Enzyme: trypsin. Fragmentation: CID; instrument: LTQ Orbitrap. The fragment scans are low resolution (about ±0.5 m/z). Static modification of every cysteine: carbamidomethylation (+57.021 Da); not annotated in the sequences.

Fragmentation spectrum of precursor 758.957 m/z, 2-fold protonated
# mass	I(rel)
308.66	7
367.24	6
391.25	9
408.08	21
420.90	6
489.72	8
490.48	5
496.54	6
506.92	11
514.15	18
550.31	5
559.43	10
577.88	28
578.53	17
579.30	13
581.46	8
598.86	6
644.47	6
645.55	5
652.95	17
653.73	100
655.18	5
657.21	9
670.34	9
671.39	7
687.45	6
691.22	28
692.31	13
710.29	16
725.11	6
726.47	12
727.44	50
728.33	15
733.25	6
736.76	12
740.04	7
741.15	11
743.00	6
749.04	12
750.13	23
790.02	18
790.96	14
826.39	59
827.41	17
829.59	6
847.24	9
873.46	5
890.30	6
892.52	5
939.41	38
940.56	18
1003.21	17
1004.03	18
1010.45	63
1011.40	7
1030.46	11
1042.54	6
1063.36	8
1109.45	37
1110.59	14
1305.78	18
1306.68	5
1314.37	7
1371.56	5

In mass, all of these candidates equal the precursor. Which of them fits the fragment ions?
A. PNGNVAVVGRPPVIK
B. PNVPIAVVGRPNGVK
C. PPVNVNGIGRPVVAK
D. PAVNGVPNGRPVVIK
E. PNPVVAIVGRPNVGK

E fits best. Series b and y, matched ions: 3 for A, 13 for B, 7 for C, 3 for D and 19 for E.

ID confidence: 0.99
Assigned peaks: y5 514.15, y6 670.34, y7 727.44, y8 826.39, y9 939.41, y10 1010.45, y11 1109.45, y13 1305.78, y13²⁺ 653.73, b4 408.08, b5 506.92, b7 691.22, b9 847.24, b13²⁺ 657.21, b4-NH3 391.25, a6 550.31, y7-NH3 or y14²⁺ 710.29, p-H2O²⁺ 750.13, b7 iso1 692.31, y7 iso1 728.33, y8 iso1 827.41, y9 iso1 940.56, y10 iso1 1011.40, y11 iso1 1110.59, y13 iso1 1306.68